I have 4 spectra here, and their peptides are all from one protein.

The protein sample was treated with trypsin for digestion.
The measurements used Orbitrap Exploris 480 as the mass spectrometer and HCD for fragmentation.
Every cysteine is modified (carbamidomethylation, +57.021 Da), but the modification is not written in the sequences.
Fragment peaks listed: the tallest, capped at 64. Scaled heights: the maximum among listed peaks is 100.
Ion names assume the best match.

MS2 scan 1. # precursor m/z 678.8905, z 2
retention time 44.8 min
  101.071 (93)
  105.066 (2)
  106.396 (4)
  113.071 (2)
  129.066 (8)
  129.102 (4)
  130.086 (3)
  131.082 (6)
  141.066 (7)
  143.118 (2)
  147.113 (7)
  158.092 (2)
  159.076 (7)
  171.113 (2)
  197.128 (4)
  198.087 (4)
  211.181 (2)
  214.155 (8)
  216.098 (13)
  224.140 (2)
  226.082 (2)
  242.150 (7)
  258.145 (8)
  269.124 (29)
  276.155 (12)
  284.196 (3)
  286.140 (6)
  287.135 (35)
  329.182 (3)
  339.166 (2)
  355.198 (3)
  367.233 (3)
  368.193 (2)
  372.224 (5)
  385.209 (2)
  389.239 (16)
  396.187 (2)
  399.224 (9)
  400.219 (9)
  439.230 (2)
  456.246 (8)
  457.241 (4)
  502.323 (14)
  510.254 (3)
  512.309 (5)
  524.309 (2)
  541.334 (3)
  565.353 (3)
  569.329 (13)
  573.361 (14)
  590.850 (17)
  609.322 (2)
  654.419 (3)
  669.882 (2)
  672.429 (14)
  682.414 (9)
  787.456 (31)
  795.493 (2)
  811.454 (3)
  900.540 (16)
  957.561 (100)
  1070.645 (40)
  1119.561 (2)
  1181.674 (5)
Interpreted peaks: 147.113 y1; 276.155 y2; 389.239 y3; 502.323 y4; 573.361 y5; 672.429 y6; 787.456 y7; 900.540 y8; 957.561 y9; 1070.645 y10; 159.076 b2; 287.135 b3; 400.219 b4; 457.241 b5; 129.102 y1-H2O; 130.086 y1-NH3; 258.145 y2-H2O; 654.419 y6-H2O; 1181.674 y11-NH3; 590.850 y11-H2O^2+; 141.066 b2-H2O; 269.124 b3-H2O; 439.230 b5-H2O; 131.082 a2; 372.224 a4; 669.882 prec-H2O^2+; 143.118 internal-LG-CO; 171.113 internal-LG; 198.087 internal-SQ-H2O; 214.155 internal-QL-CO; 216.098 internal-SQ; 242.150 internal-QL; 284.196 internal-LGL; 286.140 internal-GLD; 329.182 internal-SQL; 385.209 internal-GLDV; 399.224 internal-LGLD; 101.071 immonium Q
Peptide candidates:
1. ASQLGLDVALIEK, probability 0.99

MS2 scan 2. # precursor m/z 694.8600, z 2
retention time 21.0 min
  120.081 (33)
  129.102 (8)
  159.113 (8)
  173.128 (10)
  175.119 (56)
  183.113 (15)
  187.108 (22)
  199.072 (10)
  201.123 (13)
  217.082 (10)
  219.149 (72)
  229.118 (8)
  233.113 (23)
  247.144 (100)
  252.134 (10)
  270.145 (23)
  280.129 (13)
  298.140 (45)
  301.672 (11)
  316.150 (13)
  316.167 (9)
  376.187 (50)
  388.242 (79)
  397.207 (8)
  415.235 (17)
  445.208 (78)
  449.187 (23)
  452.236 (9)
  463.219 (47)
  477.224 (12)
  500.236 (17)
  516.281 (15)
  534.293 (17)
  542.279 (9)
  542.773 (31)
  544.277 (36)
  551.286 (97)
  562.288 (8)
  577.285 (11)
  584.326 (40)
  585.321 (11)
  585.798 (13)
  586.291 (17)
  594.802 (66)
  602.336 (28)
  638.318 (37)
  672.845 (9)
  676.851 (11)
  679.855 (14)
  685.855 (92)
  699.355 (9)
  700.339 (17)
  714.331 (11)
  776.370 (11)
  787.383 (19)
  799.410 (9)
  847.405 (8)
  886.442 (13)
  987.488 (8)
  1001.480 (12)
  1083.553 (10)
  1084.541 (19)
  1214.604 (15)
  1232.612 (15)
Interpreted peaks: 175.119 y1; 388.242 y3; 602.336 y5; 452.236 y8^2+; 551.286 y10^2+; 594.802 y11^2+; 638.318 y12^2+; 201.123 b2; 787.383 b8; 1001.480 b10; 1214.604 b12; 584.326 y5-H2O; 699.355 y6-H2O; 700.339 y6-NH3; 799.410 y7-NH3; 987.488 y9-NH3; 1083.553 y10-H2O; 1084.541 y10-NH3; 542.279 y10-H2O^2+; 542.773 y10-NH3^2+; 585.798 y11-H2O^2+; 586.291 y11-NH3^2+; 183.113 b2-H2O; 270.145 b3-H2O; 173.128 a2; 685.855 prec-H2O^2+; 159.113 internal-SV-CO; 187.108 internal-SV; 500.236 internal-PTSVD
Peptide candidates:
1. LSSPTSVDVDGRR, probability 0.99

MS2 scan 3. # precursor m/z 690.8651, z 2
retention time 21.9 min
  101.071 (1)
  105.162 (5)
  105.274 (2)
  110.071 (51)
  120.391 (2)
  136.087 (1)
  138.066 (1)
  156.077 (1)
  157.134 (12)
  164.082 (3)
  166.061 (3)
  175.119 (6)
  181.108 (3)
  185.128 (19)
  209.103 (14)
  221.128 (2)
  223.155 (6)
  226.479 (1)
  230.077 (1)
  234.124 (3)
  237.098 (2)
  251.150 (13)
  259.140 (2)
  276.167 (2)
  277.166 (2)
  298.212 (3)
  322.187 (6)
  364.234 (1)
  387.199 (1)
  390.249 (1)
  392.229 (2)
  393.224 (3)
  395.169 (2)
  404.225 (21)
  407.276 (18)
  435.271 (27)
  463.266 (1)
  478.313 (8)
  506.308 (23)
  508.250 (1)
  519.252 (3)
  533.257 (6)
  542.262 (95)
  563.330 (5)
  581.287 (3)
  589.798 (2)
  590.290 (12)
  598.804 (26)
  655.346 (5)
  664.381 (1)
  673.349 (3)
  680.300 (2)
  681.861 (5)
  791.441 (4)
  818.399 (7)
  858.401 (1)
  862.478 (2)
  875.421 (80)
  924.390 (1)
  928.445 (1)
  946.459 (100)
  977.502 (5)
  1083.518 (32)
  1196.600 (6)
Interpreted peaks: 175.119 y1; 276.167 y2; 404.225 y3; 519.252 y4; 590.290 y5; 818.399 y7; 875.421 y8; 946.459 y9; 1083.518 y10; 542.262 y10^2+; 1196.600 y11; 598.804 y11^2+; 655.346 y12^2+; 185.128 b2; 298.212 b3; 435.271 b4; 506.308 b5; 563.330 b6; 791.441 b8; 862.478 b9; 977.502 b10; 259.140 y2-NH3; 387.199 y3-NH3; 858.401 y8-NH3; 928.445 y9-H2O; 533.257 y10-H2O^2+; 589.798 y11-H2O^2+; 157.134 a2; 407.276 a4; 478.313 a5; 681.861 prec-H2O^2+; 181.108 internal-HA-CO; 209.103 internal-HA; 223.155 internal-LH-CO; 251.150 internal-LH; 322.187 internal-LHA; 364.234 internal-LLH; 395.169 internal-HAGE; 101.071 immonium Q; 110.071 immonium H
Peptide candidates:
1. ALLHAGEVADQTR, probability 0.99

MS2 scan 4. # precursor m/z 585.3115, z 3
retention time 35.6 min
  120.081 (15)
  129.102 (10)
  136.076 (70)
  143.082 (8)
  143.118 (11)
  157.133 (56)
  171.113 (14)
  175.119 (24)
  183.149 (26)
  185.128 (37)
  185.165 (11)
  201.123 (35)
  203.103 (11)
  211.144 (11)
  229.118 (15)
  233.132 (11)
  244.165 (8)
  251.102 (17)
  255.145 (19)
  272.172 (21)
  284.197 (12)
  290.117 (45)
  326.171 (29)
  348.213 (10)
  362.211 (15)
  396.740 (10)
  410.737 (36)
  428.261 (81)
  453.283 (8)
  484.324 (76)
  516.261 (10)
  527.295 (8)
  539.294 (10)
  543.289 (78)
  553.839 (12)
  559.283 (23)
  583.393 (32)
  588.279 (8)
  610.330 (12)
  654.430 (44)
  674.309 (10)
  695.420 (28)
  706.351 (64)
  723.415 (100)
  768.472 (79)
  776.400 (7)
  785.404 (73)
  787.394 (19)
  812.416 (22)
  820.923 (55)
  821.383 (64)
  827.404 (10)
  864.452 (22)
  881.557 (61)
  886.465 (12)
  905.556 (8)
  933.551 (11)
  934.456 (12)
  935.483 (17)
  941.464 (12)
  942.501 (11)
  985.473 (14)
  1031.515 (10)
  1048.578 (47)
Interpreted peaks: 175.119 y1; 272.172 y2; 428.261 y4; 543.289 y5; 706.351 y6; 821.383 y7; 934.456 y8; 1031.515 y9; 516.261 y9^2+; 785.404 y14^2+; 820.923 y15^2+; 185.128 b2; 527.295 b5; 723.415 b7; 362.211 b7^2+; 410.737 b8^2+; 933.551 b9; 1048.578 b10; 255.145 y2-NH3; 776.400 y14-H2O^2+; 812.416 y15-NH3^2+; 157.133 a2; 695.420 a7; 905.556 a9; 183.149 internal-PI-CO; 201.123 internal-ID-CO; 211.144 internal-PI; 229.118 internal-ID; 326.171 internal-PID; 136.076 immonium Y
Peptide candidates:
1. LAGERPVPIDYDGVPR, probability 0.99

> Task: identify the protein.
Dihydrolipoyl dehydrogenase (lpdA, D6AXU6, Streptomyces albidoflavus).

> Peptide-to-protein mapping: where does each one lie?
ASQLGLDVALIEK (27-39), ALLHAGEVADQTR (56-68), LSSPTSVDVDGRR (120-132), LAGERPVPIDYDGVPR (328-343).

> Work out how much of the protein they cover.
12% (55 of 462 residues).